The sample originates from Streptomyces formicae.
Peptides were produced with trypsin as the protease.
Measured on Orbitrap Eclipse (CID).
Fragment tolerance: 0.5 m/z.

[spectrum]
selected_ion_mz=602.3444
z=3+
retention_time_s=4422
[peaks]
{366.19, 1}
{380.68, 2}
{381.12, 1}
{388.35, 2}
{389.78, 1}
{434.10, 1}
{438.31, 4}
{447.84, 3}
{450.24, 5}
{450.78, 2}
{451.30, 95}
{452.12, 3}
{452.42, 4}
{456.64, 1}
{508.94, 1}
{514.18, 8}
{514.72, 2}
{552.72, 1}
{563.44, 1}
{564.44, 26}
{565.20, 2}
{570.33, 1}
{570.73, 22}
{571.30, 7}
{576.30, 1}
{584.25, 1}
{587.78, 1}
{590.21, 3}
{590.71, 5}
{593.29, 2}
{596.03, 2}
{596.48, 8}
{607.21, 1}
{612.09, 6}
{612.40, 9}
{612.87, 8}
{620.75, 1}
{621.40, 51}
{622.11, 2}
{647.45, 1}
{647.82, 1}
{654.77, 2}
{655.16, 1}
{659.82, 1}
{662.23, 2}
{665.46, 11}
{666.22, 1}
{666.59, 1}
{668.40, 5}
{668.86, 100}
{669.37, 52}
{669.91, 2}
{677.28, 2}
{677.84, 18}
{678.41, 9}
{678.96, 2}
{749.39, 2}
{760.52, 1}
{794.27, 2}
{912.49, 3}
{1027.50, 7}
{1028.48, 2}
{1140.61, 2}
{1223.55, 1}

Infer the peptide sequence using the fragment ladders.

From precursor m/z 602.3444 and charge 3+, the neutral mass comes to 1804.011 Da.

y series, read from the C-terminus, starting from water plus a proton (19.018):
y1 451.30: +432.28 = K(+304.21)
y2 564.44: +113.14 = L/I
y3 665.46: +101.02 = T
End of the y ladder to MH+: 1139.56 = a gap, not read here

b ions in order from the N-terminus, measured from a proton (1.007):
b? 662.23: +661.22 = a gap, not read here
b? 749.39: +87.16 = S
b? 912.49: +163.10 = Y
b? 1027.50: +115.01 = D
b? 1140.61: +113.11 = L/I
Last b ion to MH+ minus water: 646.40 = a gap, not read here

From these steps alone: (661.22 Da)SYDLTLK[TMTpro]. Mass does not tell L from I, so L stands for either.

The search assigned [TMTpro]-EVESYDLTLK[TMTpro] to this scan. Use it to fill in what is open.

661.22: [TMTpro]-EVE, 661.361 by calculation
Its calculated mass is 1804.012 Da, and the precursor gives 1804.011.

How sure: 99%
Peak assignments: y(1) +K[TMTpro] 451.30; y(2) +L 564.44; y(3) +T 665.46; b(3) +[TMTpro]-EVE 662.23; b(4) +S 749.39; b(5) +Y 912.49; b(6) +D 1027.50; b(6)++ 514.18; b(7) +L 1140.61; b(7)++ 570.73; b(8)++ +T 621.40; b(9)++ +L 677.84; y(5)-H2O++ 438.31; b(8)-H2O++ 612.40; b(9)-H2O++ 668.86; prec-H2O+++ 596.48; y(1) isotope 452.12; b(6) isotope 1028.48